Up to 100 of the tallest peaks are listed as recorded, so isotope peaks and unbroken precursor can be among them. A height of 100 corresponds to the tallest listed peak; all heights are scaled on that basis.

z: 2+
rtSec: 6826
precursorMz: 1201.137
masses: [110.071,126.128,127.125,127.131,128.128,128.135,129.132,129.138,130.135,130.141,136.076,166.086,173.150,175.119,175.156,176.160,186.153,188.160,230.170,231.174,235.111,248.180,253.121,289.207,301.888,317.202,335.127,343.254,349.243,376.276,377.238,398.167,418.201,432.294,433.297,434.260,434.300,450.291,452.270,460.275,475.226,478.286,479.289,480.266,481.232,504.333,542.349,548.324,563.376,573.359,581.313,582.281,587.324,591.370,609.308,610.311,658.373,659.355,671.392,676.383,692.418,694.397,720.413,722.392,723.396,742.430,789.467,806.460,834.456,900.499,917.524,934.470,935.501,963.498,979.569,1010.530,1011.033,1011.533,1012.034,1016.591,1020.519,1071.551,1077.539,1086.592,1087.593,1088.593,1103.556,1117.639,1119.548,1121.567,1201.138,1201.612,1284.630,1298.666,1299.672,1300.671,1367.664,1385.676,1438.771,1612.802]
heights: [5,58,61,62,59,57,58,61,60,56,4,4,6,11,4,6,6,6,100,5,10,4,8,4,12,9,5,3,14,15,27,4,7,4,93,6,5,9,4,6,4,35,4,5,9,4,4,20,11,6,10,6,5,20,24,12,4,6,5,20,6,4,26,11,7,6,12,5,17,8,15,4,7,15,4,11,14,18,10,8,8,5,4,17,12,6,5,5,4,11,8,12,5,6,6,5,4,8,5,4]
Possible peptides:
* [TMT6plex]-FTIENEGTYTVQIQDGK[TMT6plex] - near certain, 99%
Mods: a TMT 6/10/11-plex tag on the N-terminus and a TMT 6/10/11-plex tag on K17
Elemental formula: C101[13C]8H171N23[15N]2O35
Explained intensity: 74%
Bond coverage: 16 of 16
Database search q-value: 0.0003
Source protein: Myomesin 2 (Myom2, Q14BI5)
Measured neutral mass: 2400.259 Da
Residues whose order the peaks leave open: none
Fragment assignments:
376.276 → y1
433.297 → y2
548.324 → y3
676.383 → y4
789.467 → y5
917.524 → y6
1016.591 → y7
1117.639 → y8
1438.771 → y11
377.238 → b1
478.286 → b2
591.370 → b3
720.413 → b4
834.456 → b5
963.498 → b6
1020.519 → b7
1121.567 → b8
1284.630 → b9
1385.676 → b10
1612.802 → b12
658.373 → y4-18
659.355 → y4-17
900.499 → y6-17
460.275 → b2-18
573.359 → b3-18
1103.556 → b8-18
1367.664 → b10-18
349.243 → a1
450.291 → a2
563.376 → a3
692.418 → a4
806.460 → a5
935.501 → a6
1201.138 → precursor(2+)
136.076 → Imm-Y
230.170 → tag ion
126.128 → reporter
127.125 → reporter
127.131 → reporter
128.128 → reporter
128.135 → reporter
129.132 → reporter
129.138 → reporter
130.135 → reporter
130.141 → reporter
231.174 → tag ion iso1
434.300 → y2 iso1
479.289 → b2 iso1

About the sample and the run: The sample was obtained from Mus musculus. Enzyme: trypsin. Acquisition details: instrument Q Exactive HF, fragmentation HCD.